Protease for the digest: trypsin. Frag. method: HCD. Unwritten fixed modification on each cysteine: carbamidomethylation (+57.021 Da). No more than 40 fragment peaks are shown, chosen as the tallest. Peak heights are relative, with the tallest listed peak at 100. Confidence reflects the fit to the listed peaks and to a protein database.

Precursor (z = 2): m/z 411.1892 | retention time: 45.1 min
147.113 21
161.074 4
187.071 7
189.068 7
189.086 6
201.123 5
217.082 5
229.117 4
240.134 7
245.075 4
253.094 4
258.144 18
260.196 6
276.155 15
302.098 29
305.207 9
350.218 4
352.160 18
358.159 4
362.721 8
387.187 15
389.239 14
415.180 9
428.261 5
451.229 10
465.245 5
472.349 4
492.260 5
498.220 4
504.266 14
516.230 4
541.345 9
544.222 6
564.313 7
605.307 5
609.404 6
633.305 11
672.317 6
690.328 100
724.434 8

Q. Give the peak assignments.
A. y1 +K (147.113) | y2 +E (276.155) | y3 +L (389.239) | y4 +D (504.266) | y5 +E (633.305) | y6 +G (690.328) | b2 +MG (189.068) | y2-H2O (258.144) | y6-H2O (672.317) | a2 (161.074) | int(GE) (187.071) | int(DL-CO) (201.123) | int(ED-CO) (217.082) | int(DL) (229.117) | int(ED) (245.075) | int(GED) (302.098) | int(EDL) (358.159) | int(GEDL) (415.180)

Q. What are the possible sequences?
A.
- MGEDLEK: 0.99

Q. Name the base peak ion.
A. The m/z 690.328 peak is y6, meaning the last 6 residues (GEDLEK), charge 1+.

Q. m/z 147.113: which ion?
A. m/z: 147.113 | Ion: y1 | Description: the last residue (K), charge 1+

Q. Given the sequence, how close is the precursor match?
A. The m/z should be 411.1891 in theory, so the error is +0.2 ppm.

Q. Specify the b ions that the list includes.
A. b2.